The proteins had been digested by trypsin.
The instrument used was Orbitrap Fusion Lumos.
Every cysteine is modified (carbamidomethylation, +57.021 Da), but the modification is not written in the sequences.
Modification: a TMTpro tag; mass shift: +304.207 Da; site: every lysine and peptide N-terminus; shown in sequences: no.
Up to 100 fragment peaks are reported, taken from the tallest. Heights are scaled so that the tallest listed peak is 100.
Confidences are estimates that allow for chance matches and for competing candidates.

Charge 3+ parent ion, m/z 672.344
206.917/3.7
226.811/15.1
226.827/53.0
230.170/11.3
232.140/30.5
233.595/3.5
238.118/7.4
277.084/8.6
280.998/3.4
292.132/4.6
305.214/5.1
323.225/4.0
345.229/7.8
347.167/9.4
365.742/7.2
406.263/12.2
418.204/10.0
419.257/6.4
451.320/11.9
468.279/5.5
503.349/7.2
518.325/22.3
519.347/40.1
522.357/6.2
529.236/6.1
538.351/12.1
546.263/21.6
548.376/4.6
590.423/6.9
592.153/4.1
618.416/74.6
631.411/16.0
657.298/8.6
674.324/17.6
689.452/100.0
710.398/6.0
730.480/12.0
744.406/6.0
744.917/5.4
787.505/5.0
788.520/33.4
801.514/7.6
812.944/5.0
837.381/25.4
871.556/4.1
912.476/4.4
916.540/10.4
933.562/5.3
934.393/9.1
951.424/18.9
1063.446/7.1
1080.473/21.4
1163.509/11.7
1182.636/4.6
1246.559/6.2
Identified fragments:
ion	m/z
y2 +GR	232.140
y3 +D	347.167
y4 +A	418.204
y5 +Q	546.263
y6 +Q	674.324
y7 +Y	837.381
y8 +N	951.424
y9 +E	1080.473
b1 +T	406.263
b2 +L	519.347
b3 +V	618.416
b4 +A	689.452
b5 +V	788.520
y5-NH3	529.236
y6-NH3	657.298
y8-NH3	934.393
y9-NH3	1063.446
y10-CH4SO	1163.509
b6-CH4SO	871.556
a3	590.423
int. M[Oxidation]E	277.084
intact tag	305.214
Candidate: TLVAVM[Oxidation]ENYQQADGR
ID confidence: almost certain, 99%
Not ruled out: none close
Molecular formula: C79[13C]7H140N22[15N]2O29S
Monoisotopic mass: 2014.0114 Da
Intensity explained: 62%
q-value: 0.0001